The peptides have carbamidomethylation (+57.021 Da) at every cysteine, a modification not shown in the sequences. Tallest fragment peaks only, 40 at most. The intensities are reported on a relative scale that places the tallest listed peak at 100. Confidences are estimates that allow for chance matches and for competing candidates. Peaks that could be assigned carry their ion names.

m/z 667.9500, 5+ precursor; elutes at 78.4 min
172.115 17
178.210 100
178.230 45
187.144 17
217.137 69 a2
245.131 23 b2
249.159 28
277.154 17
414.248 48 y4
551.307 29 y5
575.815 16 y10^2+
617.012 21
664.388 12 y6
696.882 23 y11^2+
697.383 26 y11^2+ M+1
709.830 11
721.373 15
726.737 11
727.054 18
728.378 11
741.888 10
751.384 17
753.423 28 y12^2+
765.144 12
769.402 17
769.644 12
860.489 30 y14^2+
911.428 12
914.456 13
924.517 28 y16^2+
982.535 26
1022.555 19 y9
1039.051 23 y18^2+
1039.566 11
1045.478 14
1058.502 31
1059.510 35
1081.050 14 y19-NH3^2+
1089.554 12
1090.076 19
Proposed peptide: MIQDGKGDVTITNDGATILK(+114.04)QMQVLHPAAR (fairly confident)
Formula: C141H239N43O46S2; Monoisotopic mass: 3334.7126 Da; Mass error: +0.3 ppm; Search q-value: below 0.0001; Protein: T-complex protein 1 subunit delta (CCT4, P50991); Stretches of unproven order: M1-I2, Q3-T12, N13-D14, G15-A16, T17-I18, M22-V24, P27-R30

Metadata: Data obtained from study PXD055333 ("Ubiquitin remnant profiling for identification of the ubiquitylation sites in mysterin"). Organism(s): Homo sapiens. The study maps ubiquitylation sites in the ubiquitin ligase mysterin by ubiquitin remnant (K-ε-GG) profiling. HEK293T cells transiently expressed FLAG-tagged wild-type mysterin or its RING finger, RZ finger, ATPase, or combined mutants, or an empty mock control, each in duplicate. Sample details: strain: HEK293T; material: cells; genotype: mysterin RZ finger mutant (H4509A) overexpression; extract: K-ε-GG ubiquitin remnant peptide enrichment. Proteolysis: trypsin. These are HCD spectra acquired on Orbitrap Fusion Lumos.